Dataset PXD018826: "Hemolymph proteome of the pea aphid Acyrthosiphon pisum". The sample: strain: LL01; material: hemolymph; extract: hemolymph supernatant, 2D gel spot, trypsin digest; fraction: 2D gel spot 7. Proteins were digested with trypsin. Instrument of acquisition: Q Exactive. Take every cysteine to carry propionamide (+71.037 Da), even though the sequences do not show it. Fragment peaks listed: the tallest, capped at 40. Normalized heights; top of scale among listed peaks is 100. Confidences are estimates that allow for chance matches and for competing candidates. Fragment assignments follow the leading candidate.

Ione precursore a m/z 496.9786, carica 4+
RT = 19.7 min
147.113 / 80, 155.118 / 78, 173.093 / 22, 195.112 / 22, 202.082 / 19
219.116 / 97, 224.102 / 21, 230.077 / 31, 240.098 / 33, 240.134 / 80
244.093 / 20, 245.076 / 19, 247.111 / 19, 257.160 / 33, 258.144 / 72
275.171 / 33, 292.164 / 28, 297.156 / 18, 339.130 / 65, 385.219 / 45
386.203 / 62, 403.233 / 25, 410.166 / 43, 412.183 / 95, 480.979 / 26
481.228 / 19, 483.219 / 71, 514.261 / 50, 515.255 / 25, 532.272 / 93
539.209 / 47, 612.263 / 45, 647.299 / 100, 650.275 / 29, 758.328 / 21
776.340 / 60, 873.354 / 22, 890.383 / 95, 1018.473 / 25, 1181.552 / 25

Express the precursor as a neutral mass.
The value is 1983.885 Da, the product of (m/z − 1.00728) and 4.

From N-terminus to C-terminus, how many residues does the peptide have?
It contains 16 residues.

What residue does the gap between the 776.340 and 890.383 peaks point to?
Gap: 114.043 | Match: asparagine (N) | Residue mass: 114.043

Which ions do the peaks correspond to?
147.113 y(1) +K, 275.171 y(2) +Q, 403.233 y(3) +Q, 532.272 y(4) +E, 647.299 y(5) +D, 776.340 y(6) +E, 890.383 y(7) +N, 1018.473 y(8) +K, 1181.552 y(9) +Y, 247.111 b(2) +M[Oxidation]V, 257.160 y(2)-18, 258.144 y(2)-17, 385.219 y(3)-18, 386.203 y(3)-17, 514.261 y(4)-18, 758.328 y(6)-18, 873.354 y(7)-17, 297.156 b(3)-64, 412.183 b(4)-64, 483.219 b(5)-64, 612.263 b(6)-64, 219.116 a(2), 480.979 p-64(4+), 202.082 internal ND-28, 230.077 internal ND, 244.093 internal NE, 245.076 internal ED, 292.164 internal KY, 481.228 p-64(4+)+i

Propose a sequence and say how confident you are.
#1 M[Oxidation]VNDAEKYKNEDEQQK	near certain, 99%

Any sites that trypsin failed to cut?
2 in total, after K7 and K9.